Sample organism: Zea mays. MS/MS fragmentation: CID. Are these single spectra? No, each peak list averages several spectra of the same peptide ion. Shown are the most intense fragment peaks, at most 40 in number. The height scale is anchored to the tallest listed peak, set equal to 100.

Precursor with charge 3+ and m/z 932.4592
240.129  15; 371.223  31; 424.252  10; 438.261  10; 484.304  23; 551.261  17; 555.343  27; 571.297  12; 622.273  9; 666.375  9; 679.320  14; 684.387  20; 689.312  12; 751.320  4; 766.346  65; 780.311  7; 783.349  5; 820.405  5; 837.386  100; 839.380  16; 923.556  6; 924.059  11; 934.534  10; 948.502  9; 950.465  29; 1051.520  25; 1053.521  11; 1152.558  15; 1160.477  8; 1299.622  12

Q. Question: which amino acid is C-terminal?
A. Lysine (K)

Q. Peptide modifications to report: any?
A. Yes, the following: carbamidomethylation on C22.

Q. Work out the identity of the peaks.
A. 240.129 -> b3-H2O | 371.223 -> b4 | 484.304 -> b5 | 551.261 -> y4 | 555.343 -> b6 | 666.375 -> b7-H2O | 679.320 -> y5 | 684.387 -> b7 | 766.346 -> y6 | 837.386 -> y7 | 948.502 -> b9 | 950.465 -> y8 | 1051.520 -> y9 | 1152.558 -> y10 | 1299.622 -> y11

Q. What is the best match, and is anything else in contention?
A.
* GTVILAEYTEFTGNFTTIASQC[+57.0215]LMK: 99%

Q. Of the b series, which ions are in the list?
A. b4, b5, b6, b7 and b9.